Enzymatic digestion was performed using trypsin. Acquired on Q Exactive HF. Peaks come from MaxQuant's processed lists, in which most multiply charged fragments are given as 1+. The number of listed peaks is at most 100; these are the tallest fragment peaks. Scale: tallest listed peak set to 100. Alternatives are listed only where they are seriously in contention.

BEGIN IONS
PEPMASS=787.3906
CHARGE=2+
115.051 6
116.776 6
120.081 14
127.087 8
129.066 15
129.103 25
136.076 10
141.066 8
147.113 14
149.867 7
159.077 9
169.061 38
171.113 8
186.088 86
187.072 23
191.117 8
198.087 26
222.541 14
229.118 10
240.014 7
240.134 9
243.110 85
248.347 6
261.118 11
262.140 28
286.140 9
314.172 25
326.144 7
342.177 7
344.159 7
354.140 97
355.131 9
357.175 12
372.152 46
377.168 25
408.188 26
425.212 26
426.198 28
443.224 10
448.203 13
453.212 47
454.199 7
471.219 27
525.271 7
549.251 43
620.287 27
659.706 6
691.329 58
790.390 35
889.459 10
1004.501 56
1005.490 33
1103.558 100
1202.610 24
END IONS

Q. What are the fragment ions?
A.
  1103.558 y11
  354.140 b4-H2O
  186.088 internal GQ
  243.110 internal GGQ
  691.329 y7
  1004.501 y10
  453.212 b5-H2O
  372.152 b4
  549.251 y5
  169.061 b2-H2O
  790.390 y8
  262.140 y2
  471.219 b5
  620.287 y6
  377.168 y3
  129.103 y1-H2O
  314.172 internal VVD
  1202.610 y12
  187.072 b2
  147.113 y1
  448.203 y4
  889.459 y9
  443.224 a5
  159.077 a2
  355.131 b4-NH3
  171.113 internal VA
  342.177 internal GGQV
  454.199 b5-NH3
  344.159 a4
  115.051 internal GG

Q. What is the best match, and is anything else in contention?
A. EGGQVVDVVAATADDK
Conf.: 0.99
Lower-ranked matches: n/a

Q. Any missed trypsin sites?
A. No.

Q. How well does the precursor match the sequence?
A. The theoretical value, m/z 787.3888, yields a relative error of +2.2 ppm.

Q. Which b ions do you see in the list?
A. b2, b4 and b5.